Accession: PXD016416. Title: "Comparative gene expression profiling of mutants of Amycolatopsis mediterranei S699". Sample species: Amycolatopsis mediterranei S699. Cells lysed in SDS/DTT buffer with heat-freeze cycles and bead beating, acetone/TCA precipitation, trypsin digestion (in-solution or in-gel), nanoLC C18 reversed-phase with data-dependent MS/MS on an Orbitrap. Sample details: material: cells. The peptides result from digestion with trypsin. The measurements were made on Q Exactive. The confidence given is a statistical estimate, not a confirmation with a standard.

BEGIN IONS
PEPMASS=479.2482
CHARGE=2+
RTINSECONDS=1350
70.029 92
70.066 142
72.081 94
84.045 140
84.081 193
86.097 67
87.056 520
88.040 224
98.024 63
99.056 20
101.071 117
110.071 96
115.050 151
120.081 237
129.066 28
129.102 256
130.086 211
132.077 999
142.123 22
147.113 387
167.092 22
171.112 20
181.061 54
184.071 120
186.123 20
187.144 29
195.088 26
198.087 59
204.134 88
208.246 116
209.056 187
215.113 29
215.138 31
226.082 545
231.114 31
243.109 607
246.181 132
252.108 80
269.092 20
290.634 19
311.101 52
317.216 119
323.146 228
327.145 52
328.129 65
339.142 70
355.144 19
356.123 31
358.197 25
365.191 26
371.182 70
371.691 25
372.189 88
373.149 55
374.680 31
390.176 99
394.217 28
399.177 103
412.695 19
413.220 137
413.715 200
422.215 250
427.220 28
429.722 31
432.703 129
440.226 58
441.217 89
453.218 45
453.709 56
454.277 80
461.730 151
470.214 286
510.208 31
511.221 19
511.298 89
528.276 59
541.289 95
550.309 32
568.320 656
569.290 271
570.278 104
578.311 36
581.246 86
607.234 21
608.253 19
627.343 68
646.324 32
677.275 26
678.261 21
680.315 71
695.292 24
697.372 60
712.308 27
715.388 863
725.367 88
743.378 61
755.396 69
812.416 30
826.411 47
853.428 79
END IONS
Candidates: {"NQFGGHAVK": "99%"}
Formula: C42H64N14O12 | Precursor mass error: -1.0 ppm | Explained intensity: 53% | Taxon: Amycolatopsis mediterranei | Order taken from the database: N1-Q2
What each peak is:
| m/z | ion |
|---|---|
| 72.081 | imm. V |
| 84.045 | imm. Q-NH3 |
| 84.081 | imm. K-NH3 |
| 87.056 | a1 |
| 101.071 | imm. Q |
| 110.071 | imm. H |
| 115.050 | internal-GG |
| 120.081 | imm. F |
| 129.102 | y1-H2O |
| 130.086 | y1-NH3 |
| 147.113 | y1 |
| 167.092 | internal-GH-CO |
| 171.112 | internal-AV |
| 195.088 | internal-GH |
| 215.113 | a2 |
| 226.082 | b2-NH3 |
| 243.109 | b2 |
| 246.181 | y2 |
| 252.108 | internal-GGH |
| 317.216 | y3 |
| 323.146 | internal-GGHA |
| 358.197 | y7++ |
| 365.191 | internal-GHAV |
| 373.149 | b3-NH3 |
| 390.176 | b3 |
| 399.177 | internal-FGGH |
| 413.715 | y8-NH3++ |
| 454.277 | y4 |
| 511.298 | y5 |
| 568.320 | y6 |
| 695.292 | b7-NH3 |
| 715.388 | y7 |